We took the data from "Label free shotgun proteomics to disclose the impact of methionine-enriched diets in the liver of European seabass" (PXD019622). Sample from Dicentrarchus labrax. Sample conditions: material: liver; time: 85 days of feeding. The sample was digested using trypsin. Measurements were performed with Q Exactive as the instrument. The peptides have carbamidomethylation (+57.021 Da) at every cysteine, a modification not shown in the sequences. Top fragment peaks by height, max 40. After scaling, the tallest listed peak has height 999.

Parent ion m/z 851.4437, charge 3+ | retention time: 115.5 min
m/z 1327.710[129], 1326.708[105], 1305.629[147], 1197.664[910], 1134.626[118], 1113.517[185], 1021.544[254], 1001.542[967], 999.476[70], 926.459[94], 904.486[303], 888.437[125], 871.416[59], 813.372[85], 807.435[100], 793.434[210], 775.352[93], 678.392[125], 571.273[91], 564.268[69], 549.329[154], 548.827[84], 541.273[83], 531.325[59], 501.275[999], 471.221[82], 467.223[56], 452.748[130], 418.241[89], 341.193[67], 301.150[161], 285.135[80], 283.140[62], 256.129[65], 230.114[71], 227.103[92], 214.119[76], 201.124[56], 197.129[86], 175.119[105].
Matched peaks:
y1	175.12
int PV	197.13
int SL	201.12
b3	214.12
int EP	227.10
int AAS	230.11
int ASP	256.13
b4-H2O	283.14
b4	301.15
y4	418.24
y8(2+)	452.75
b6-H2O	467.22
int LDQN	471.22
y9(2+)	501.28
y5	531.33
int PSASLD	571.27
y6	678.39
y7	807.44
b10	871.42
y8	904.49
b11	999.48
y9	1001.54
b12	1113.52
y11	1197.66
y12	1326.71
y12+i	1327.71
ID: AAASPSASLDQNIEPVPPEFIGSVR
How sure: 0.90
Backbone bonds with an ion: 14 of 24
Taxon: Dicentrarchus labrax
Residues whose order the peaks leave open: P5-D10, P15-V16, G22-V24